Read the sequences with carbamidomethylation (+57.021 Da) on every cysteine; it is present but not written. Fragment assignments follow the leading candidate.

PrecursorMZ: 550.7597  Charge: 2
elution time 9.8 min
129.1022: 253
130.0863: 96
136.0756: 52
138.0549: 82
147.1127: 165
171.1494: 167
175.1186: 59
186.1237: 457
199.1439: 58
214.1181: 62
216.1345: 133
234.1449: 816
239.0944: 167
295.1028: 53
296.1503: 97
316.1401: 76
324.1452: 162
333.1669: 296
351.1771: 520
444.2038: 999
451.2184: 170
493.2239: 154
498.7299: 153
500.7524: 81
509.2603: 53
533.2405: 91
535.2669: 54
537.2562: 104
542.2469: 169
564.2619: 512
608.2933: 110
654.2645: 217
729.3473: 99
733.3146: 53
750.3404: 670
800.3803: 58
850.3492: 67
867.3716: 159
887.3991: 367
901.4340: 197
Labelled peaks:
y8++ 444.2038
y2 234.1449
y7 750.3404
b3 351.1771
y6 564.2619
a2 186.1237
y8 887.3991
y1-H2O 129.1022
parent-NH3++ 542.2469
y1 147.1127
HW internal 324.1452
b8 867.3716
y5 493.2239
y2-H2O 216.1345
b5 608.2933
b4 537.2562
HW-CO internal 296.1503
y1-NH3 130.0863
b8-NH3 850.3492
b2 214.1181
y7-NH3 733.3146
a4 509.2603
Ranking:
1. NVHWAGSDSK | 99%
Formula: C47H69N15O16
Theoretical neutral mass: 1099.5047 Da
Explained intensity: 74%
Bonds covered: 6 of 9
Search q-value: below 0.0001
Residues the ladder does not order: N1-V2, G6-D8

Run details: Protein cleavage by trypsin. Note that the data were acquired on Orbitrap Fusion with HCD fragmentation.